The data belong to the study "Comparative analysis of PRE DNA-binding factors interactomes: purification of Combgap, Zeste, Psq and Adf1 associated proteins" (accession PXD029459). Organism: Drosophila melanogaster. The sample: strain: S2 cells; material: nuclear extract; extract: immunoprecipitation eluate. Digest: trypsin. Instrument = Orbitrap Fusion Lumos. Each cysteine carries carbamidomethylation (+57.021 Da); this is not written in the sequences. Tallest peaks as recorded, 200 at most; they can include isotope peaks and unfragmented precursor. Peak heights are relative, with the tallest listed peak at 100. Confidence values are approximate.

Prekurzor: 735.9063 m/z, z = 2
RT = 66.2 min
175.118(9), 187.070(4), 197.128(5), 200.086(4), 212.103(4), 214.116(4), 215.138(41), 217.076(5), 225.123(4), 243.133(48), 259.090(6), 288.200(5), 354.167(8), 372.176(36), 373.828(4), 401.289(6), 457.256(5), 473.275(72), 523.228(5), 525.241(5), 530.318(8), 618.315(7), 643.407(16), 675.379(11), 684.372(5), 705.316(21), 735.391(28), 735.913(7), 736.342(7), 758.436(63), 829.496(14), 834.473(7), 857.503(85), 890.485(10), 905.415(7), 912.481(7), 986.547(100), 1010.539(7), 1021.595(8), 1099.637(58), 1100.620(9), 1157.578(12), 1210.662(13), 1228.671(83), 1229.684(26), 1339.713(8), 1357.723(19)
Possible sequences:
  IEELEVDLELLR 99%
PTMs: none
Matched intensity: 69%
Protein match: Dynactin subunit 1 (DCTN1-p150, P13496)
Taxon: Drosophila melanogaster
Precursor neutral mass: 1469.798 Da
Peaks accounted for:
| m/z | ion |
|---|---|
| 175.118 | y_1 |
| 215.138 | a_2 |
| 225.123 | b_2-18 |
| 243.133 | b_2 |
| 259.090 | EE internal |
| 288.200 | y_2 |
| 354.167 | b_3-18 |
| 372.176 | b_3 |
| 401.289 | y_3 |
| 530.318 | y_4 |
| 643.407 | y_5 |
| 758.436 | y_6 |
| 857.503 | y_7 |
| 986.547 | y_8 |
| 1099.637 | y_9 |
| 1210.662 | y_10-18 |
| 1228.671 | y_10 |
| 1229.684 | y_10 iso1 |
| 1339.713 | y_11-18 |
| 1357.723 | y_11 |